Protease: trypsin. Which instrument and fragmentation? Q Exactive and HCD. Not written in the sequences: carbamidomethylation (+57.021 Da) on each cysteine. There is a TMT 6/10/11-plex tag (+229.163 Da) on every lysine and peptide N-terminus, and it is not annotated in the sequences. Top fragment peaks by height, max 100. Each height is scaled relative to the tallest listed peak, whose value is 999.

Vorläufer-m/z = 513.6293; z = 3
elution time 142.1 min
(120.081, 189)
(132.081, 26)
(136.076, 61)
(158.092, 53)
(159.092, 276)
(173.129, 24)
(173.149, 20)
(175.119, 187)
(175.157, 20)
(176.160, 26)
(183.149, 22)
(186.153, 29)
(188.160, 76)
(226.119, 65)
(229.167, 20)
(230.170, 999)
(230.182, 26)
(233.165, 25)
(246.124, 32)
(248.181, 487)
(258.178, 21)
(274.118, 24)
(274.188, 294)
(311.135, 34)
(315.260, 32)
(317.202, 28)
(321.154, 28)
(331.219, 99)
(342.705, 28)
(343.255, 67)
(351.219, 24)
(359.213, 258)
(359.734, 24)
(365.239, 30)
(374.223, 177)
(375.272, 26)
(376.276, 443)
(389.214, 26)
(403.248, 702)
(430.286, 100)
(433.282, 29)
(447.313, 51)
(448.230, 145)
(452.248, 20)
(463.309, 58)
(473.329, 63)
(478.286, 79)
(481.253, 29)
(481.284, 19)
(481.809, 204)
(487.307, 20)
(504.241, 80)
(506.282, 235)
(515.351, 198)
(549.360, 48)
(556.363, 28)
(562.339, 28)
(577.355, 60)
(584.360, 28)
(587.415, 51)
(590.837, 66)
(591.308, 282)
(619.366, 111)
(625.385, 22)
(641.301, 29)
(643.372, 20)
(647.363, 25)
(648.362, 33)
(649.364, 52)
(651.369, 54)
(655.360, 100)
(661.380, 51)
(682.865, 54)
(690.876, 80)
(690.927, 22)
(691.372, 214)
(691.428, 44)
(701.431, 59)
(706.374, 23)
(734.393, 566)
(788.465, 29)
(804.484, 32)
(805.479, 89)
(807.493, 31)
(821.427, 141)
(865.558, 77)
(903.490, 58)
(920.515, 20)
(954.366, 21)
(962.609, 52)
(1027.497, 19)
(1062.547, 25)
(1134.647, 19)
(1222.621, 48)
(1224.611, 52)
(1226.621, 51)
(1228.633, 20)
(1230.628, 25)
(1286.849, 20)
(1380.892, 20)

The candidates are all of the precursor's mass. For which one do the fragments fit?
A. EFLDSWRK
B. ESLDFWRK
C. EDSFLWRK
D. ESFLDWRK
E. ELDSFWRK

Pick A, EFLDSWRK. Totals of matched b and y ions: 10 for A, 5 for B, 5 for C, 5 for D and 5 for E.

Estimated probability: 0.99
Explained peaks:
376.276  y1
359.734  y3²⁺
403.248  y4²⁺
920.515  y5
590.837  y7²⁺
359.213  b1
506.282  b2
619.366  b3
734.393  b4
821.427  b5
515.351  y2-NH3
258.178  y2-NH3²⁺
701.431  y3-NH3
351.219  y3-NH3²⁺
788.465  y4-NH3
903.490  y5-NH3
452.248  y5-NH3²⁺
331.219  a1
478.286  a2
120.081  imm F
159.092  imm W
230.170  whole tag